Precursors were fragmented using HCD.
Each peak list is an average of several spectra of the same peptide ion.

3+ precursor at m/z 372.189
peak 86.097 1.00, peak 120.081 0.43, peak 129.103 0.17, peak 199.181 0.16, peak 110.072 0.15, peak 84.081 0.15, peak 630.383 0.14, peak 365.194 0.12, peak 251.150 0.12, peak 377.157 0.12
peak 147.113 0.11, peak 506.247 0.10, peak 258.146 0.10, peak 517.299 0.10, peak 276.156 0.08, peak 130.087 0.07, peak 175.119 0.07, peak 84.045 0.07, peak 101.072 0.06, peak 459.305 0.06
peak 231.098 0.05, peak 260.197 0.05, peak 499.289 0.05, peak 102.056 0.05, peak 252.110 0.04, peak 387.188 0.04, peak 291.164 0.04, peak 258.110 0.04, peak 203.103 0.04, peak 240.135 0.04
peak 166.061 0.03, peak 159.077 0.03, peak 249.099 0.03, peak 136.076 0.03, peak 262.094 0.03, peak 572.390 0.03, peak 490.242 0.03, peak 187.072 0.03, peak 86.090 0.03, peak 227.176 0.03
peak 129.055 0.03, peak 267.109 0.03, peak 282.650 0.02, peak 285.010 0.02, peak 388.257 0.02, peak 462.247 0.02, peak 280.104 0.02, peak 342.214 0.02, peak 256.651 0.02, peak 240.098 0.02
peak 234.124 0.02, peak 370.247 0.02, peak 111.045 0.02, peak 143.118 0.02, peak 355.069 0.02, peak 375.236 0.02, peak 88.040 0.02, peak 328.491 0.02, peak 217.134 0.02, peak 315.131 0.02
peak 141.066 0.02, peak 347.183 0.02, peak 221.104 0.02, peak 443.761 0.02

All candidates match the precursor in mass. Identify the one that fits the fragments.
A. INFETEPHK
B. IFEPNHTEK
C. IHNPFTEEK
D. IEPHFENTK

Final answer: C, IHNPFTEEK.

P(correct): 99%
Ion assignments:
y1	147.113
y2	276.156
y3 2+	203.103
y4	506.247
b2	251.150
b3	365.194
b4	462.247
y1-H2O	129.103
y1-NH3	130.087
y2-H2O	258.146
y3-H2O	387.188
b3-H2O	347.183
internal TE	231.098
internal HN	252.110
imm E-H2O	84.045
imm K-NH3	84.081
imm L/I	86.097
imm E	102.056
imm H	110.072
imm F	120.081